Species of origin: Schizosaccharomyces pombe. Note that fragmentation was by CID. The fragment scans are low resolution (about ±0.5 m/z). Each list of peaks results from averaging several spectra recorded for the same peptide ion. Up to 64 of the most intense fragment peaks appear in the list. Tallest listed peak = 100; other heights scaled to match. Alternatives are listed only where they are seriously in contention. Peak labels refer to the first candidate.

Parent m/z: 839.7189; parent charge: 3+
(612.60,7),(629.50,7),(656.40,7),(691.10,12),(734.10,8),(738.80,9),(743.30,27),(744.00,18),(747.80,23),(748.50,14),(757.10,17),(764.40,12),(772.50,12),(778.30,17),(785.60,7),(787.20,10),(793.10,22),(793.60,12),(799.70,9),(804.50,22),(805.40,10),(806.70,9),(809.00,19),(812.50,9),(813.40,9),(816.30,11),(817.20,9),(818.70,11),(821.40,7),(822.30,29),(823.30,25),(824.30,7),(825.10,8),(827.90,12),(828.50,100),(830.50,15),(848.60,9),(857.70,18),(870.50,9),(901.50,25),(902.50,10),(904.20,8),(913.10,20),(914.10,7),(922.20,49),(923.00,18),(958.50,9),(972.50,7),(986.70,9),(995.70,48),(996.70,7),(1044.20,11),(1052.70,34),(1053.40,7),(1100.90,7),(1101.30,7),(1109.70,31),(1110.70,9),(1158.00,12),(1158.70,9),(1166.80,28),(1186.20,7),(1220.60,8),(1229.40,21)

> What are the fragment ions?
629.50 y5; 870.50 y7 +LQ; 612.60 y10^2 +HTD; 743.30 y12^2 +M(ox)D; 793.10 y13^2 +V; 857.70 y14^2 +E; 922.20 y15^2 +E; 995.70 y16^2 +F; 1052.70 y17^2 +N; 1109.70 y18^2 +N; 1166.80 y19^2 +N; 804.50 b7; 805.40 b7 isotope

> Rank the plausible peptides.
* ANNNNFEEVM(ox)DHTDLQNLLNR (prob. 0.99)